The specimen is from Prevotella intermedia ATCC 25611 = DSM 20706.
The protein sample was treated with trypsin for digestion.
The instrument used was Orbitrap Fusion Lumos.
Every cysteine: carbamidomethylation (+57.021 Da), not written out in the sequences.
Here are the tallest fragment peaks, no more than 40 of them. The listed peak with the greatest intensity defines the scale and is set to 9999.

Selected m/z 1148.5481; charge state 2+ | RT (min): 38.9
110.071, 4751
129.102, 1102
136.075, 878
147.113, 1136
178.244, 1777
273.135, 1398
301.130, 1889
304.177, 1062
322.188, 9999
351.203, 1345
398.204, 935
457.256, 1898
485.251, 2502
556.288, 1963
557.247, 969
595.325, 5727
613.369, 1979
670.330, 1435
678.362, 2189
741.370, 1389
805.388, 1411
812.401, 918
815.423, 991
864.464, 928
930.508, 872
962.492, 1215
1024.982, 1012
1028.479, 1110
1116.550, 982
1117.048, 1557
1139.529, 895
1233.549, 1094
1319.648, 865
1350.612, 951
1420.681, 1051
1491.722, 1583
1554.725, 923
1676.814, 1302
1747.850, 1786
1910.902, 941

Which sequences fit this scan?
LAHYANAATDIEFHM(ox)PFGFK
Est. probability: 0.99
Other candidates: none close

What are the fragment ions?
- y1, 147.113
- y3, 351.203
- y5, 595.325
- b3, 322.188
- b4, 485.251
- b5, 556.288
- b6, 670.330
- b7, 741.370
- b8, 812.401
- b10, 1028.479
- b14, 1554.725
- y1-H2O, 129.102
- y6-CH4SO, 678.362
- y7-CH4SO, 815.423
- y8-CH4SO, 962.492
- y11-CH4SO, 1319.648
- y12-CH4SO, 1420.681
- y13-CH4SO, 1491.722
- y15-CH4SO, 1676.814
- y16-CH4SO, 1747.850
- y17-CH4SO, 1910.902
- b3-H2O, 304.177
- a4, 457.256
- parent-CH4SO²⁺, 1116.550
- HY-CO internal, 273.135
- HY internal, 301.130
- imm. H, 110.071
- imm. Y, 136.075
- parent-CH4SO²⁺ M+1, 1117.048

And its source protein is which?
Glycine--tRNA ligase (glyQS, A0A2G8IB27), residues 311 to 330.